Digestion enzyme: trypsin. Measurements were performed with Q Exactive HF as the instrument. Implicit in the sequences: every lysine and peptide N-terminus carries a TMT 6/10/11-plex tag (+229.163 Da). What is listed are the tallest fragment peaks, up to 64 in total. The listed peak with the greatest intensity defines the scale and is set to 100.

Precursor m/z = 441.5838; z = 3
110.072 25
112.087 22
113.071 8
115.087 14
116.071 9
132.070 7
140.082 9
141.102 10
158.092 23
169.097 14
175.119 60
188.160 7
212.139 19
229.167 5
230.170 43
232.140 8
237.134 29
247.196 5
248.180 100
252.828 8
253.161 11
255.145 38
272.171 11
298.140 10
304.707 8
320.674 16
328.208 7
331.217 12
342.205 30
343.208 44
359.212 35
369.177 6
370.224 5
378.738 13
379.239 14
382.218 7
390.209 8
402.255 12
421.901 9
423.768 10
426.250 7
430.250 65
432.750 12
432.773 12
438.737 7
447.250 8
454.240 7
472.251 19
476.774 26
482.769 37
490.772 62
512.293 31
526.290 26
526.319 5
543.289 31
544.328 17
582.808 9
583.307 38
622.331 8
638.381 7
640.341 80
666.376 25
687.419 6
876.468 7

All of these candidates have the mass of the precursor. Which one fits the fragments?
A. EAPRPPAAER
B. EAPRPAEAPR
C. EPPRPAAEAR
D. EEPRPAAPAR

Choice B, EAPRPAEAPR.

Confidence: firm
Labelled peaks: y(6) at 640.341; b(2) at 430.250; b(7)(2+) at 490.772; y(1) at 175.119; y(3) at 343.208; whole tag at 230.170; y(2)-17 at 255.145; y(9)(2+) at 482.769; b(1) at 359.212; y(5) at 543.289; b(4)(2+) at 342.205; b(8)(2+) at 526.290; b(4)-17 at 666.376; y(1)-17 at 158.092; R-17 immonium at 112.087; y(4) at 472.251; y(6)(2+) at 320.674; internal AP at 169.097; a(2) at 402.255; a(1) at 331.217; y(2) at 272.171; internal PAE at 298.140; internal AP-28 at 141.102; y(6)-18 at 622.331; y(7)-17(2+) at 390.209; y(8)(2+) at 447.250; y(4)-18 at 454.240; b(5)-17(2+) at 382.218; b(6)(2+) at 426.250; y(8)-17(2+) at 438.737; y(8)-17 at 876.468; internal PAEA at 369.177